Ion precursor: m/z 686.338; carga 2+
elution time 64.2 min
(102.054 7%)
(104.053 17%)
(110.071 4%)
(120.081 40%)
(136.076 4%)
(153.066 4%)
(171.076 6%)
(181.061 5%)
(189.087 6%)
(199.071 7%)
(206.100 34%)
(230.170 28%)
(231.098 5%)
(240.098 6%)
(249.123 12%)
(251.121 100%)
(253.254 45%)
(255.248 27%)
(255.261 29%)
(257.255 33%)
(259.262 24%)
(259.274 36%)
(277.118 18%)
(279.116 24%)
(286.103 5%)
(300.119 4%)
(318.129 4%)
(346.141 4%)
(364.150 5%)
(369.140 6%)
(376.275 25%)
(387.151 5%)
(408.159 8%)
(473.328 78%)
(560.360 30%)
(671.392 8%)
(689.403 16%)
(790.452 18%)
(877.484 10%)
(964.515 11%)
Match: MFESSTESPK[+229.1629], 99%
PTMs: a TMT 6/10/11-plex tag on K10
Calculated monoisotopic mass: 1370.6591 Da
Backbone bonds with an ion: 8 of 9
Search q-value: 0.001
From protein: LIM zinc-binding domain-containing protein (MGAL_10B005440, A0A8B6GV25)
Residues: 604-613
Taxon: Mytilus galloprovincialis
Measured neutral mass: 1370.661 Da
Residues the ladder does not order: M1-F2
Ions assigned: y(1) 376.275; y(2) 473.328; y(3) 560.360; y(4) 689.403; y(5) 790.452; y(6) 877.484; y(7) 964.515; b(2) 279.116; b(3) 408.159; y(4)-H2O 671.392; a(2) 251.121; int ST-H2O 171.076; int ST 189.087; int TE 231.098; int FE-CO 249.123; int FE 277.118; int STE-H2O 300.119; int STE 318.129; int FES-H2O 346.141; int FES 364.150; imm(E) 102.054; imm(M) 104.053; imm(F) 120.081; intact tag 230.170

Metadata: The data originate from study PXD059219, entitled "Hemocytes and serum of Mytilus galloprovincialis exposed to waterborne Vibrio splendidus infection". Derived from Mytilus galloprovincialis. Sample conditions: run type: fraction series; material: hemocytes; tmt mix: 5 control and 5 Vibrio splendidus infected pools; fraction: high pH fraction 3. Peptides were generated by digestion with trypsin. Recorded on LTQ Orbitrap Elite.